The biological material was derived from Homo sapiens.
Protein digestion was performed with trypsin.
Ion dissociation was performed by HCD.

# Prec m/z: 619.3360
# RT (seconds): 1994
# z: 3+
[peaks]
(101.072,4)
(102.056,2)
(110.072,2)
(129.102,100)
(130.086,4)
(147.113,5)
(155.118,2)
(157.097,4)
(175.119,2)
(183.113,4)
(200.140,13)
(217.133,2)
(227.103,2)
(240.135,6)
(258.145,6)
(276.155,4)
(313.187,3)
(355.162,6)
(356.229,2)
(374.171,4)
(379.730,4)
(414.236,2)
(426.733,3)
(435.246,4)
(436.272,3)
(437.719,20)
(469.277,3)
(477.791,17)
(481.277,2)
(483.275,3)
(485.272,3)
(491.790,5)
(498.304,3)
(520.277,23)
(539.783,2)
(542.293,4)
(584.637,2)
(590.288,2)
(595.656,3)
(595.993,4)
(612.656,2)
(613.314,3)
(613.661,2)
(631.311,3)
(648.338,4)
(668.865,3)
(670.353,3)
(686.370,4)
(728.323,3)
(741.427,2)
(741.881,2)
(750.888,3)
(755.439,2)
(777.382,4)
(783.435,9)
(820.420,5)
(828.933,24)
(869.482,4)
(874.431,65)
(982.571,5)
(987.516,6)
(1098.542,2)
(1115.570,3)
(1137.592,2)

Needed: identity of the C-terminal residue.
K (lysine).

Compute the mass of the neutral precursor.
First m/z − 1.00728, then × 3: 1854.986 Da.

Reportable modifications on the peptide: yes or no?
No modifications to list.

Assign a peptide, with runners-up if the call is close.
AKGVEKQQLPEQPFEK
Confidence: 0.99

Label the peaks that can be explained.
101.072 = imm(Q), 102.056 = imm(E), 129.102 = y1-H2O, 130.086 = y1-NH3, 147.113 = y1, 157.097 = internal-GV, 183.113 = b2-NH3, 200.140 = b2, 227.103 = internal-PE, 240.135 = b3-NH3, 258.145 = y2-H2O, 276.155 = y2, 355.162 = internal-PEQ, 356.229 = b4, 374.171 = internal-PFE, 414.236 = internal-KGVE, 426.733 = b8-NH3²⁺, 435.246 = b8²⁺, 437.719 = y7²⁺, 483.275 = b9-NH3²⁺, 485.272 = b5, 491.790 = b9²⁺, 498.304 = internal-KQQL, 520.277 = y4, 595.656 = y15³⁺, 595.993 = y15³⁺+i, 613.314 = y10-H2O²⁺, 613.661 = precursor-NH3³⁺, 631.311 = y5-NH3, 648.338 = y5, 668.865 = b12²⁺, 686.370 = y11²⁺, 728.323 = internal-PEQPFE, 741.427 = b7, 741.881 = y12-H2O²⁺, 750.888 = y12²⁺, 777.382 = y6, 820.420 = y14-NH3²⁺, 828.933 = y14²⁺, 869.482 = b8, 874.431 = y7, 982.571 = b9, 987.516 = y8, 1098.542 = y9-NH3, 1115.570 = y9